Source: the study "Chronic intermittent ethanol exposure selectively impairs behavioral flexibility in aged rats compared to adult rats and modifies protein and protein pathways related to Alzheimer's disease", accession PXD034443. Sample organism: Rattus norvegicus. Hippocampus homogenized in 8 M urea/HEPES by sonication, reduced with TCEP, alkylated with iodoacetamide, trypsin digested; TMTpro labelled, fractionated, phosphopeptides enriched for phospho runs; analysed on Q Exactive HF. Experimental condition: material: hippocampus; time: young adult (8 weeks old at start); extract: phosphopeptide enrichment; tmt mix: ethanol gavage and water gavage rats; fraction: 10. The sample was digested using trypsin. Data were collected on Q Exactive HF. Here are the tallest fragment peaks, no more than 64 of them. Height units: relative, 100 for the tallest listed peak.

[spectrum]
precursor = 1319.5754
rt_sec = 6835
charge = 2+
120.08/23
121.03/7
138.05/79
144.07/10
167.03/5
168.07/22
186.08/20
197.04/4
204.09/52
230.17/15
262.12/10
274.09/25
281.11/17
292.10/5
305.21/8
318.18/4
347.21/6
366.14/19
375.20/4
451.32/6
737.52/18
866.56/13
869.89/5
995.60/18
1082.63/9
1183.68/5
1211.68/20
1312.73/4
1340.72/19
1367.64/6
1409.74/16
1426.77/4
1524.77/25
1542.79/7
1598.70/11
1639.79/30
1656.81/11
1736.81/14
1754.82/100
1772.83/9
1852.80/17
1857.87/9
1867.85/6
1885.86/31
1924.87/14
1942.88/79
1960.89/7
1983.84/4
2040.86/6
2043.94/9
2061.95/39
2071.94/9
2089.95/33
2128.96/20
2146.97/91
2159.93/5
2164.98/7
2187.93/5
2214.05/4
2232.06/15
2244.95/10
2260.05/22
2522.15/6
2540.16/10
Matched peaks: [(120.08, "Imm-F"), (262.12, "internal GFG"), (281.11, "y2"), (305.21, "intact tag"), (318.18, "internal FGL"), (375.20, "internal GFGL"), (737.52, "b1"), (866.56, "b2"), (995.60, "b3"), (1082.63, "b4"), (1183.68, "a5"), (1211.68, "b5"), (1312.73, "a6"), (1340.72, "b6"), (1409.74, "b7-98"), (1524.77, "b8-98"), (1639.79, "b9-98"), (1754.82, "b10-98"), (1852.80, "b10"), (1885.86, "b11-98"), (1942.88, "b12-98"), (1983.84, "b11"), (2040.86, "b12"), (2089.95, "b13-98"), (2146.97, "b14-98"), (2159.93, "a13"), (2187.93, "b13"), (2244.95, "b14"), (2260.05, "b15-98")]
Peptide call: [TMTpro]-K[TMTpro]EESEES[Phospho]DDDMGFGLFD (0.99)
Formula: C97[13C]14H167N20[15N]4O45PS | Precursor error: +1.4 ppm | Intensity explained: 57% | Bond coverage: 12 of 16 | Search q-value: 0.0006 | Protein: Large ribosomal subunit protein P2 (Rplp2, P02401)